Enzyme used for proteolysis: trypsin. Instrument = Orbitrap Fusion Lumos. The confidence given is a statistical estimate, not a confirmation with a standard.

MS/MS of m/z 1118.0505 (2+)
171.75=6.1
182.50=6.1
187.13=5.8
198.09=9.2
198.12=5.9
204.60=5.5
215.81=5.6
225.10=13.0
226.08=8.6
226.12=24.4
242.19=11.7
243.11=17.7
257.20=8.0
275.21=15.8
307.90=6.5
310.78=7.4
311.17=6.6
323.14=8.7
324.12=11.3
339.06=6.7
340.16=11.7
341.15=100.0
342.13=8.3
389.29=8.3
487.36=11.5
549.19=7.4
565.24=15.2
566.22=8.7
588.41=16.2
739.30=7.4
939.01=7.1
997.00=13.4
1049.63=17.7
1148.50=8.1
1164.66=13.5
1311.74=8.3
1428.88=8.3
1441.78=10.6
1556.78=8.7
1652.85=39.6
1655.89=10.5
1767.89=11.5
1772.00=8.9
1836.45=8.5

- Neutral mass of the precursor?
  The expression (m/z − 1.00728) × 2 evaluates to 2234.086 Da.

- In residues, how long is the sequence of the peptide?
  Residues: 19.

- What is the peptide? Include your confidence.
  1) QNPQDPDEFDYANITVLKK	secure, 99%

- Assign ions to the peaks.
  internal PQD (341.15); y14 (1652.85); internal PQ (226.12); y9 (1049.63); b2 (243.11); y5 (588.41); y2 (275.21); b5-H2O (565.24); y10 (1164.66); y17^2 (997.00); b2-H2O (225.10); b3 (340.16); internal LK (242.19); y15 (1767.89); y4 (487.36); internal PDE-H2O (324.12); b5-NH3 (566.22); b3-NH3 (323.14); b2-NH3 (226.08); internal PDE (342.13); y11 (1311.74); y2-H2O (257.20); internal PQ-CO (198.12)

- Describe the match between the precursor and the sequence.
  The calculated m/z comes out at 1118.0500, for an error of +0.4 ppm.

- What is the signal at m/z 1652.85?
  The peak at m/z 1652.85 comes from y14, that is, the last 14 residues (PDEFDYANITVLKK), charge 1+.